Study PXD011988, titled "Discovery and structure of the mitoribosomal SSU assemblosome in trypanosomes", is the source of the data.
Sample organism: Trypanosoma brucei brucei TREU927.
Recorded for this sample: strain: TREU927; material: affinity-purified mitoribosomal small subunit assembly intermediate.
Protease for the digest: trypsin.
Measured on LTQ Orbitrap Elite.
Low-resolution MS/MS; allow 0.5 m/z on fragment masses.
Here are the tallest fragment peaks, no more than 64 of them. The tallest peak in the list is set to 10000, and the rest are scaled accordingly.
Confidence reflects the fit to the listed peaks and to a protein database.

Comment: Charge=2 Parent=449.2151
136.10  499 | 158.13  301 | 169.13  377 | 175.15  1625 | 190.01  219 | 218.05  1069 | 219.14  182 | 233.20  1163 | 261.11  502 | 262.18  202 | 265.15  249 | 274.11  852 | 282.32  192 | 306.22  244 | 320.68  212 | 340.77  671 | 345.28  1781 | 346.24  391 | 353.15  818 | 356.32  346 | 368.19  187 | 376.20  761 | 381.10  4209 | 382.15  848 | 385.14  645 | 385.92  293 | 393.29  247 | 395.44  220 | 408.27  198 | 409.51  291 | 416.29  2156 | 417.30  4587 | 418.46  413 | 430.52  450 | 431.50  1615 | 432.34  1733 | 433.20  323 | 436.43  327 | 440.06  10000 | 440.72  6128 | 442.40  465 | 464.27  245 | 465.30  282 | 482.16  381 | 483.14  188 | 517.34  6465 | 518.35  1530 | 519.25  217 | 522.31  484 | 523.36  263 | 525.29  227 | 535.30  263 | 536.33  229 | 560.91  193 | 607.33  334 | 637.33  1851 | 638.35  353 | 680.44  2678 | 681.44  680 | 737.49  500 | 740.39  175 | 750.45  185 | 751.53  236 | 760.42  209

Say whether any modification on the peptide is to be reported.
Yes. What should be reported: carbamidomethylation on C1.

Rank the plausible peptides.
C[+57.0215]GYTAAVR
Reliability: firm
Lower-ranked matches: none found

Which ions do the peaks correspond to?
imm Y = 136.10; y(1)-NH3 = 158.13; y(1) = 175.15; a(2) = 190.01; b(2) = 218.05; y(2) = 274.11; y(6)++ = 340.77; y(3) = 345.28; a(3) = 353.15; b(3) = 381.10; b(3) M+1 = 382.15; y(4) = 416.29; prec-H2O++ = 440.06; b(4)-H2O = 464.27; b(4) = 482.16; y(5) = 517.34; y(5) M+1 = 518.35; a(5) = 525.29; b(5)-H2O = 535.30; y(6) = 680.44; y(6) M+1 = 681.44; y(7) = 737.49